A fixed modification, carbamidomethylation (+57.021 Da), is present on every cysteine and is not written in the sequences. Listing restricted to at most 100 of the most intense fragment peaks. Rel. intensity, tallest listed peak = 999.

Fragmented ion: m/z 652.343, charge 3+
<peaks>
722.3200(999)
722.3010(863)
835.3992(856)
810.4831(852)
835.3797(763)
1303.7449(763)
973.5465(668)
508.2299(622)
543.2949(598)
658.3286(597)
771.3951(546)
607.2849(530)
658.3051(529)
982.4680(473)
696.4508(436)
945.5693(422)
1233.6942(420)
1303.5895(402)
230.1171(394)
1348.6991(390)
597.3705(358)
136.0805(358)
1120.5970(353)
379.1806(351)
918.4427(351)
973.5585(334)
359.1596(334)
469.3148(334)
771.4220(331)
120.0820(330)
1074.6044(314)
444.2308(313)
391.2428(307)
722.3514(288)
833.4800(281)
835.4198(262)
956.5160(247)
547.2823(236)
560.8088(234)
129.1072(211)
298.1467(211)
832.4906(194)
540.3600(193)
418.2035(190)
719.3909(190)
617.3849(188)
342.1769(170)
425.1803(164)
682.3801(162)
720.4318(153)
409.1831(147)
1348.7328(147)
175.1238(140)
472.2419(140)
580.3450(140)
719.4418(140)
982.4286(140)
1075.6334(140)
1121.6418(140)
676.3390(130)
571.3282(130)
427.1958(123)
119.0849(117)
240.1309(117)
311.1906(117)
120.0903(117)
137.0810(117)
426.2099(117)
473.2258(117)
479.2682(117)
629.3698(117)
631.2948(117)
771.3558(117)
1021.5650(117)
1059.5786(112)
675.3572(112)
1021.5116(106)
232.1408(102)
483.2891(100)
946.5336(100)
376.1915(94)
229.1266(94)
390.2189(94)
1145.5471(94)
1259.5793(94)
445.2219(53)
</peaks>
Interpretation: KQLVAGVNYFLDVEM[Oxidation]GR (0.99)
Chemical formula: C87H139N23O26S
Share of listed intensity explained: 36%
Backbone bonds with an ion: 11 of 16
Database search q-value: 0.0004
From protein: Cystatin-C (Cst3, P21460)
Location: 74-90
Residues whose order the peaks leave open: K1-V4, V13-E14, G16-R17
Peak assignments: 232.14 is y2; 379.18 is y3; 607.28 is y5; 722.32 is y6; 835.40 is y7; 418.20 is y7^2+; 982.47 is y8; 1145.55 is y9; 1259.58 is y10; 469.31 is b4; 540.36 is b5; 597.37 is b6; 696.45 is b7; 810.48 is b8; 973.55 is b9; 1120.60 is b10; 560.81 is b10^2+; 1233.69 is b11; 1348.73 is b12; 240.13 is b2-NH3; 580.35 is b6-NH3; 956.52 is b9-NH3; 342.18 is AGVN internal; 425.18 is NYF internal; 120.08 is immonium F

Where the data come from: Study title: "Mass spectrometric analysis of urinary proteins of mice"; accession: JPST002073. The specimen is from Mus musculus. Recorded for this sample: material: urine. The protease used was trypsin. Instrument used: TripleTOF 5600.